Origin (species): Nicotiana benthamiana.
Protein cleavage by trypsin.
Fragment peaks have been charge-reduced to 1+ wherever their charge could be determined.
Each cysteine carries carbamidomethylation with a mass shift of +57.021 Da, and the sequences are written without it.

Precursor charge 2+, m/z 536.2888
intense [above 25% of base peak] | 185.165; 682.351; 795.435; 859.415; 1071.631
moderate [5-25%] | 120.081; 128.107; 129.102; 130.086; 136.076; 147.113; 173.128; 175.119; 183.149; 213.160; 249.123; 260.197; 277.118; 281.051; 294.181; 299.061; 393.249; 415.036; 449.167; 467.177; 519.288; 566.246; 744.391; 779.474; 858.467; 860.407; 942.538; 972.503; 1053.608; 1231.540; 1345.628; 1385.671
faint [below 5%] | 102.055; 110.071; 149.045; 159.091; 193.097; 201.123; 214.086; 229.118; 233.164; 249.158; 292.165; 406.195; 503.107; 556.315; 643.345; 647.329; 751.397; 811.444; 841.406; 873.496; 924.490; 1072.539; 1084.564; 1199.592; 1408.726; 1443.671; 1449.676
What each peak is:
mz,ion
120.081,immonium F
129.102,y1-H2O
130.086,y1-NH3
136.076,immonium Y
147.113,y1
185.165,a2
213.160,b2
294.181,y2
393.249,y3
467.177,int. DTSY
556.315,y4
643.345,y5
744.391,y6
841.406,y7-H2O
859.415,y7
972.503,y8
Best match: VIDTSYVFK
Probability: 99%
PTMs: none | Formula: C51H78N10O15 | Matched intensity: 40% | Backbone bonds with an ion: 8 of 8 | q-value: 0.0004 | Precursor neutral mass: 1070.563 Da | Residues whose order the peaks leave open: none